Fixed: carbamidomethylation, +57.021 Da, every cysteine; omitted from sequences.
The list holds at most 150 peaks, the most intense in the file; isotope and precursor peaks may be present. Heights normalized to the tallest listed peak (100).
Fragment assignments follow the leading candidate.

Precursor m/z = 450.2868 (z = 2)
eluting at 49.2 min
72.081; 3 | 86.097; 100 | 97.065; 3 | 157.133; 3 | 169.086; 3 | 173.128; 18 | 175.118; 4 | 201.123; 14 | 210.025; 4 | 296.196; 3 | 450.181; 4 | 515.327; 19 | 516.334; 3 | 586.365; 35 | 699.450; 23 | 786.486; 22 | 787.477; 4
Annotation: y1+ at 175.12, y4+ at 515.33, y5+ at 586.37, y6+ at 699.45, y7+ at 786.49, b2+ at 201.12, b3-H2O+ at 296.20, a2+ at 173.13, immonium L/I at 86.10, y4+ isotope at 516.33
Best hit: LSLANLLR 99%
Mods: none; Molecular formula: C40H74N12O11; Calculated monoisotopic mass: 898.5600 Da; Mass error: -1.1 ppm; Bonds covered: 5 of 7; Protein: Long-chain-fatty-acid--CoA ligase (RAM_43160, A0A9R0UDL7); Residues: 10-17; Organism: Amycolatopsis mediterranei; Neutral mass: 898.559 Da; Stretches of unproven order: N5-L7

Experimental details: This one is from Amycolatopsis mediterranei S699. Experimental condition: material: cells. Digestion: trypsin. Tandem mass spectra were obtained on Q Exactive.